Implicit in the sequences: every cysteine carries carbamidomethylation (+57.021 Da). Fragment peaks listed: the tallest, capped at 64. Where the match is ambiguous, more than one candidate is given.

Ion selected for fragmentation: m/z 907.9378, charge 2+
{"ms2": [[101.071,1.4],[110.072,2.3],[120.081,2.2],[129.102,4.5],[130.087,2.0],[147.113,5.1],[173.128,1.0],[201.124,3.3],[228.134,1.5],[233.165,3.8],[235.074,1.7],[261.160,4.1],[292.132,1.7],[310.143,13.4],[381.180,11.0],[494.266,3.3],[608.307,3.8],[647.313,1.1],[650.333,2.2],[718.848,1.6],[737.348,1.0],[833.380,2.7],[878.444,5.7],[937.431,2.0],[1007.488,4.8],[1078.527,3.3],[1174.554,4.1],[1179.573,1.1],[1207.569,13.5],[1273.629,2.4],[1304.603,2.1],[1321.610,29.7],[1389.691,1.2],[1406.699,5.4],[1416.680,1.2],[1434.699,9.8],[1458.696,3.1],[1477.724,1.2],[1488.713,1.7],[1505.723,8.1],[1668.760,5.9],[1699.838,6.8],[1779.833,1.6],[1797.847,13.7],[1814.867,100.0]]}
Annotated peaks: [(147.113, "y1"), (310.143, "y2"), (381.180, "y3"), (494.266, "y4"), (608.307, "y5"), (737.348, "y6"), (937.431, "y8"), (1458.696, "y12"), (1699.838, "y14"), (650.333, "b5"), (878.444, "b7"), (1007.488, "b8"), (1078.527, "b9"), (1207.569, "b10"), (1321.610, "b11"), (1434.699, "b12"), (1505.723, "b13"), (1668.760, "b14"), (129.102, "y1-H2O"), (130.087, "y1-NH3"), (292.132, "y2-H2O"), (1416.680, "b12-H2O"), (1488.713, "b13-NH3"), (201.124, "a2"), (1179.573, "a10"), (1406.699, "a12"), (1814.867, "p"), (228.134, "int. NL"), (235.074, "int. AM(+31.99)"), (101.071, "imm(Q)"), (110.072, "imm(H)")]
Proposed peptide: DLQHRLDEAENLAM(+31.99)K (highly likely, 90%)
PTMs: dioxidation on M14
Elemental formula: C74H123N23O28S
Theoretical neutral mass: 1813.8629 Da
Matched intensity: 86%
Bond coverage: 11 of 14
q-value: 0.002

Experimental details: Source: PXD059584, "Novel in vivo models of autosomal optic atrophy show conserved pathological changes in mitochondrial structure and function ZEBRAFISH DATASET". Biological source: Danio rerio. Conditions of this sample: material: larval heads. The proteins were cleaved with trypsin. Mass spectrometer used: Q Exactive. Fragment m/z values are singly charged equivalents where a charge could be assigned, and as recorded otherwise.